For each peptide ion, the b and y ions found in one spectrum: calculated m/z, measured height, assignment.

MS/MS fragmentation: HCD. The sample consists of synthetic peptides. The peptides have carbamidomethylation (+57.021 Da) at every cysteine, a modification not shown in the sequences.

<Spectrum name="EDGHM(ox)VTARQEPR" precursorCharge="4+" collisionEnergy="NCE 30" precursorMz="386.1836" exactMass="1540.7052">
<data>
  <pt mz="175.119" intensity="0.15" label="y1"/>
  <pt mz="272.172" intensity="1.00" label="y2"/>
  <pt mz="343.191" intensity="0.03" label="y5++"/>
  <pt mz="378.709" intensity="0.52" label="y6++"/>
  <pt mz="401.214" intensity="0.05" label="y3"/>
  <pt mz="414.212" intensity="0.10" label="y10+++"/>
  <pt mz="429.233" intensity="0.76" label="y7++"/>
  <pt mz="433.219" intensity="0.17" label="y11+++"/>
  <pt mz="439.157" intensity="0.02" label="b4"/>
  <pt mz="471.561" intensity="0.12" label="y12+++"/>
  <pt mz="478.767" intensity="0.26" label="y8++"/>
  <pt mz="529.273" intensity="0.08" label="y4"/>
  <pt mz="552.285" intensity="0.17" label="y9++"/>
  <pt mz="571.256" intensity="0.02" label="b10++"/>
</data>
</Spectrum>

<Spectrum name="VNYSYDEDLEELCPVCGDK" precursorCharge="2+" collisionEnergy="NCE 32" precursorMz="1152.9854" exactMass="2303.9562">
<data>
  <pt mz="147.113" intensity="0.02" label="y1"/>
  <pt mz="214.119" intensity="0.43" label="b2"/>
  <pt mz="262.140" intensity="0.04" label="y2"/>
  <pt mz="319.161" intensity="0.11" label="y3"/>
  <pt mz="377.182" intensity="0.13" label="b3"/>
  <pt mz="464.214" intensity="0.01" label="b4"/>
  <pt mz="479.192" intensity="0.41" label="y4"/>
  <pt mz="578.260" intensity="0.03" label="y5"/>
  <pt mz="675.313" intensity="1.00" label="y6"/>
  <pt mz="742.304" intensity="0.02" label="b6"/>
  <pt mz="835.344" intensity="0.43" label="y7"/>
  <pt mz="871.347" intensity="0.02" label="b7"/>
  <pt mz="948.428" intensity="0.18" label="y8"/>
  <pt mz="986.374" intensity="0.02" label="b8"/>
  <pt mz="1077.470" intensity="0.23" label="y9"/>
  <pt mz="1099.458" intensity="0.02" label="b9"/>
  <pt mz="1206.513" intensity="0.19" label="y10"/>
  <pt mz="1319.597" intensity="0.15" label="y11"/>
  <pt mz="1434.624" intensity="0.14" label="y12"/>
  <pt mz="1563.667" intensity="0.06" label="y13"/>
  <pt mz="1678.693" intensity="0.09" label="y14"/>
  <pt mz="1841.757" intensity="0.04" label="y15"/>
</data>
</Spectrum>

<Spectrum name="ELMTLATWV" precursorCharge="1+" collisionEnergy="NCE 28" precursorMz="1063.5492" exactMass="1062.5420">
<data>
  <pt mz="243.134" intensity="0.61" label="b2"/>
  <pt mz="304.166" intensity="0.55" label="y2"/>
  <pt mz="374.174" intensity="0.44" label="b3"/>
  <pt mz="405.213" intensity="0.31" label="y3"/>
  <pt mz="475.222" intensity="1.00" label="b4"/>
  <pt mz="588.306" intensity="0.90" label="b5"/>
  <pt mz="659.343" intensity="0.61" label="b6"/>
  <pt mz="760.391" intensity="0.60" label="b7"/>
</data>
</Spectrum>

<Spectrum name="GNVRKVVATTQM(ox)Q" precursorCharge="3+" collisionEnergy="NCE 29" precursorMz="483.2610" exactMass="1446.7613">
<data>
  <pt mz="147.076" intensity="0.49" label="y1"/>
  <pt mz="172.072" intensity="0.09" label="b2"/>
  <pt mz="271.140" intensity="0.03" label="b3"/>
  <pt mz="294.112" intensity="0.22" label="y2"/>
  <pt mz="327.706" intensity="0.25" label="b6++"/>
  <pt mz="377.240" intensity="0.22" label="b7++"/>
  <pt mz="412.759" intensity="0.06" label="b8++"/>
  <pt mz="427.241" intensity="0.06" label="b4"/>
  <pt mz="463.283" intensity="0.16" label="b9++"/>
  <pt mz="511.271" intensity="0.03" label="y9++"/>
  <pt mz="513.806" intensity="0.39" label="b10++"/>
  <pt mz="555.336" intensity="0.21" label="b5"/>
  <pt mz="577.836" intensity="1.00" label="b11++"/>
  <pt mz="651.353" intensity="0.21" label="b12++"/>
  <pt mz="654.405" intensity="0.16" label="b6"/>
  <pt mz="753.473" intensity="0.10" label="b7"/>
  <pt mz="824.510" intensity="0.08" label="b8"/>
  <pt mz="925.558" intensity="0.03" label="b9"/>
  <pt mz="1026.605" intensity="0.03" label="b10"/>
</data>
</Spectrum>

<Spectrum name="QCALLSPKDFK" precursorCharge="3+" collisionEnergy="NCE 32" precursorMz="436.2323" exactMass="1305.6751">
<data>
  <pt mz="147.113" intensity="0.34" label="y1"/>
  <pt mz="289.096" intensity="0.05" label="b2"/>
  <pt mz="294.181" intensity="1.00" label="y2"/>
  <pt mz="317.682" intensity="0.23" label="y5++"/>
  <pt mz="360.134" intensity="0.06" label="b3"/>
  <pt mz="361.198" intensity="0.21" label="y6++"/>
  <pt mz="409.208" intensity="0.16" label="y3"/>
  <pt mz="417.740" intensity="0.09" label="y7++"/>
  <pt mz="473.218" intensity="0.05" label="b4"/>
  <pt mz="474.282" intensity="0.10" label="y8++"/>
  <pt mz="509.800" intensity="0.08" label="y9++"/>
  <pt mz="537.303" intensity="0.14" label="y4"/>
  <pt mz="580.792" intensity="0.02" label="b10++"/>
  <pt mz="586.302" intensity="0.01" label="b5"/>
  <pt mz="634.356" intensity="0.58" label="y5"/>
  <pt mz="721.388" intensity="0.41" label="y6"/>
  <pt mz="834.472" intensity="0.21" label="y7"/>
  <pt mz="947.556" intensity="0.03" label="y8"/>
</data>
</Spectrum>

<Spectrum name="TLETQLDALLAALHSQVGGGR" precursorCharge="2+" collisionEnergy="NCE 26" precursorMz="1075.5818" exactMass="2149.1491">
<data>
  <pt mz="215.139" intensity="0.19" label="b2"/>
  <pt mz="660.342" intensity="0.36" label="y7"/>
  <pt mz="797.401" intensity="0.53" label="y8"/>
  <pt mz="801.399" intensity="0.28" label="b7"/>
  <pt mz="853.460" intensity="0.27" label="b16++"/>
  <pt mz="853.471" intensity="0.27" label="y17++"/>
  <pt mz="903.995" intensity="0.28" label="y18++"/>
  <pt mz="910.485" intensity="0.72" label="y9"/>
  <pt mz="968.516" intensity="0.44" label="y19++"/>
  <pt mz="981.522" intensity="0.47" label="y10"/>
  <pt mz="985.520" intensity="0.25" label="b9"/>
  <pt mz="1052.560" intensity="1.00" label="y11"/>
  <pt mz="1165.644" intensity="0.66" label="y12"/>
  <pt mz="1278.728" intensity="0.40" label="y13"/>
  <pt mz="1349.765" intensity="0.60" label="y14"/>
  <pt mz="1353.762" intensity="0.22" label="b13"/>
  <pt mz="1464.792" intensity="0.81" label="y15"/>
  <pt mz="1490.821" intensity="0.23" label="b14"/>
  <pt mz="1577.853" intensity="0.30" label="b15"/>
  <pt mz="1804.980" intensity="0.26" label="b17"/>
</data>
</Spectrum>

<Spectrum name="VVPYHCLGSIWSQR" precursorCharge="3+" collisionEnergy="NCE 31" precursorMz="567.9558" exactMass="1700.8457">
<data>
  <pt mz="175.119" intensity="0.08" label="y1"/>
  <pt mz="199.144" intensity="0.28" label="b2"/>
  <pt mz="288.648" intensity="0.04" label="y4++"/>
  <pt mz="303.178" intensity="0.03" label="y2"/>
  <pt mz="390.210" intensity="0.25" label="y3"/>
  <pt mz="553.774" intensity="0.01" label="y9++"/>
  <pt mz="576.289" intensity="0.54" label="y4"/>
  <pt mz="622.304" intensity="0.71" label="y10++"/>
  <pt mz="689.373" intensity="0.09" label="y5"/>
  <pt mz="703.835" intensity="0.13" label="y11++"/>
  <pt mz="752.362" intensity="1.00" label="y12++"/>
  <pt mz="776.405" intensity="0.08" label="y6"/>
  <pt mz="801.896" intensity="0.04" label="y13++"/>
  <pt mz="833.426" intensity="0.31" label="y7"/>
  <pt mz="946.510" intensity="0.21" label="y8"/>
  <pt mz="1013.487" intensity="0.02" label="b9"/>
  <pt mz="1106.541" intensity="0.39" label="y9"/>
  <pt mz="1243.600" intensity="0.10" label="y10"/>
  <pt mz="1406.663" intensity="0.02" label="y11"/>
</data>
</Spectrum>